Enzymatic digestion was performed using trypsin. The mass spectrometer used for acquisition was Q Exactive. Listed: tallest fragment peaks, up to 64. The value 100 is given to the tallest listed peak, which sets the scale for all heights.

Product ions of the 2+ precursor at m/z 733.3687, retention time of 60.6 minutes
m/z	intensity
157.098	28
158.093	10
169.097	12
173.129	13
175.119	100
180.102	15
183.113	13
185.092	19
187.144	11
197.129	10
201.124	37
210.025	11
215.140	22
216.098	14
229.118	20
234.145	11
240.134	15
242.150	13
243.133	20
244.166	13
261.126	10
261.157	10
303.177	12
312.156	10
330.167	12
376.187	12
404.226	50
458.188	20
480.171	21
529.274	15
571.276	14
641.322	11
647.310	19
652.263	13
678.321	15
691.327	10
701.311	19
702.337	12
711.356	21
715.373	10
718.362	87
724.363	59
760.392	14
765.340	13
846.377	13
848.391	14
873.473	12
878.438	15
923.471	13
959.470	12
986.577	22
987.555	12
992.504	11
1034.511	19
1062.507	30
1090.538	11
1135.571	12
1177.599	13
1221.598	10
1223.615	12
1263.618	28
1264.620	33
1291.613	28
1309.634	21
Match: SPSGEIILGGETQR, carrying a sodium ion in place of a proton (+21.982 Da) at an undetermined site - 0.90
Annotated peaks: 157.098 is a2, 158.093 is y1-NH3, 175.119 is y1, 185.092 is b2, 303.177 is y2, 404.226 is y3, 480.171 is b5, 641.322 is y12^2+, 647.310 is y6, 724.363 is precursor-H2O^2+, 760.392 is y7, 873.473 is y8, 1034.511 is a11, 1062.507 is b11, 1263.618 is y12-H2O, 1264.620 is y12-NH3, 1291.613 is b13